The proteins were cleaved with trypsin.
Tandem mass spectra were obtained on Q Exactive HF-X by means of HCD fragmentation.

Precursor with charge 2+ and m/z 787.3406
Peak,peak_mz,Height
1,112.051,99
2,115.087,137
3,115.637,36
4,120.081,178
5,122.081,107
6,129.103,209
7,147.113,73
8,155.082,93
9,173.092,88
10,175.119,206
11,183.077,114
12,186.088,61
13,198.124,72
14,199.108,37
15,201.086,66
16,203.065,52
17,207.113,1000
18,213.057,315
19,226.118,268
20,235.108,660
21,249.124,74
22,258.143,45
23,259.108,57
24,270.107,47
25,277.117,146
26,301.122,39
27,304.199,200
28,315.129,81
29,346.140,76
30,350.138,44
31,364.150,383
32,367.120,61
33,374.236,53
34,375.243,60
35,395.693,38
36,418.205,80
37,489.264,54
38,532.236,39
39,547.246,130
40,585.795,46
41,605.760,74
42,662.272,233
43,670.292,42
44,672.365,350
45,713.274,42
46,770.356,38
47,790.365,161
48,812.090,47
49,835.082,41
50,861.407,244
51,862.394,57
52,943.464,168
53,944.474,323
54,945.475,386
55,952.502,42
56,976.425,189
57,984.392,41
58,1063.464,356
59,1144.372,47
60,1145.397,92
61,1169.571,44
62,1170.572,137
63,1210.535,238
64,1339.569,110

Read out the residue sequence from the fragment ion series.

The precursor sits at m/z 787.3406 with charge 2+, so the neutral mass is 1572.667 Da.

y series from the C-terminal end, starting value H2O + H+ (19.018):
y1 175.119: +156.101 = R
y3 418.205: +243.086 = a gap (could be D + Q, or E + N, or G + W, in either order)
y4 547.246: +129.041 = E
y5 662.272: +115.026 = D
y6 790.365: +128.093 = K
y7 861.407: +71.042 = A
y8 976.425: +115.018 = D
y9 1063.464: +87.039 = S
y10 1210.535: +147.071 = F
y11 1339.569: +129.034 = E
Last y -> MH+ (whole peptide): 234.10 = a gap (could be A + Y, or F + S, or H + P, in either order)

b series, reading in from the N-terminus, initial value a proton (1.007):
b2 235.108: +234.101 = a gap (could be A + Y, or F + S, or H + P, in either order)
b3 364.150: +129.042 = E
b 713.274: +349.124 = a gap (could be W + Y, in either order)

Sequence with mass gaps: {234.101}EFSDAKDE{243.086}R.

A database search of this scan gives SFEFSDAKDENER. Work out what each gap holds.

The gap of 234.101 is SF, calculated 234.100.
The gap of 243.086 is NE, calculated 243.086.
Calculated mass 1572.669 Da; observed 1572.667 Da.

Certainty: near certain
Fragment matches:
imm(F)	120.081
y1+	175.119
int. SD	203.065
a2+	207.113
b2+	235.108
int. FE-CO	249.124
int. FE-H2O	259.108
int. FE	277.117
b3-H2O+	346.140
b3+	364.150
y6++	395.693
y3+	418.205
y9++	532.236
y4+	547.246
y5+	662.272
y11++	670.292
b6+	713.274
y6+	790.365
y7+	861.407
y8+	976.425
y9+	1063.464
y10+	1210.535
y11+	1339.569